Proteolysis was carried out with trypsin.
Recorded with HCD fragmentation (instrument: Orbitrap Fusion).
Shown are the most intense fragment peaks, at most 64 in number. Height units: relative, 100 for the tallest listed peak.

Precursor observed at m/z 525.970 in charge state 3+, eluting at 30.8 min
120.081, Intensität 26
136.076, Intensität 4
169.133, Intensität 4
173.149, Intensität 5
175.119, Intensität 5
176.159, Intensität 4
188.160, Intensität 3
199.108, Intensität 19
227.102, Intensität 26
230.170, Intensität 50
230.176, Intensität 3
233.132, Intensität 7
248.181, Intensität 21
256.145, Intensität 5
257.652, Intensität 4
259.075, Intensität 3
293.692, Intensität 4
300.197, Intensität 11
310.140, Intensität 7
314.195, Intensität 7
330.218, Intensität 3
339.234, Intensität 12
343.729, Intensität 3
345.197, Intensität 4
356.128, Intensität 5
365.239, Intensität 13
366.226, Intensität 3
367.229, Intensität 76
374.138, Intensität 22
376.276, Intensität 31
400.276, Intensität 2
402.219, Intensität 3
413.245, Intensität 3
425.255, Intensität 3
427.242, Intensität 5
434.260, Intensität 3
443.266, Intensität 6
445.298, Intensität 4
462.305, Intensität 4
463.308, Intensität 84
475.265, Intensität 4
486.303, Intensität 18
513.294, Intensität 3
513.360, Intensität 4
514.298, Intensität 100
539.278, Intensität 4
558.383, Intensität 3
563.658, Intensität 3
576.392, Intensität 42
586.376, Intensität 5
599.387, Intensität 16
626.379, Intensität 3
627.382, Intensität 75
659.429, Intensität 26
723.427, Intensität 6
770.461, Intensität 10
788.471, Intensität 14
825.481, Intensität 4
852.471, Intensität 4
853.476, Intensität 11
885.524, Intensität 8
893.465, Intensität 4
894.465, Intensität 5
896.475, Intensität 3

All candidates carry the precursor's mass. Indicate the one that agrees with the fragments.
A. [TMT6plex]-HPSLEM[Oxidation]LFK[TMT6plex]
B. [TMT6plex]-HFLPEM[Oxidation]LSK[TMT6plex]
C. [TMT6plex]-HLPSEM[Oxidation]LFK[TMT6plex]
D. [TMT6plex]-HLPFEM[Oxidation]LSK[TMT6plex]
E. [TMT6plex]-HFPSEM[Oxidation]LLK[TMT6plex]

Chosen: B ([TMT6plex]-HFLPEM[Oxidation]LSK[TMT6plex]). The matched b and y ions number 3 for A, 13 for B, 2 for C, 8 for D and 4 for E.

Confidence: 99%
Labelled peaks: Imm-F (120.08), PE-28 internal (199.11), PE internal (227.10), cleaved tag (230.17), b2(2+) (257.65), b3(2+) (314.20), a1 (339.23), PEM[Oxidation]-18 internal (356.13), b1 (367.23), PEM[Oxidation] internal (374.14), y1 (376.28), b5(2+) (427.24), y6-64(2+) (443.27), y2-18 (445.30), y2 (463.31), y6(2+) (475.27), a2 (486.30), b2 (514.30), y3-18 (558.38), y3 (576.39), a3 (599.39), b3 (627.38), y4-64 (659.43), y4 (723.43), y5-64 (788.47), a5 (825.48), y5 (852.47), b5 (853.48), y6-64 (885.52)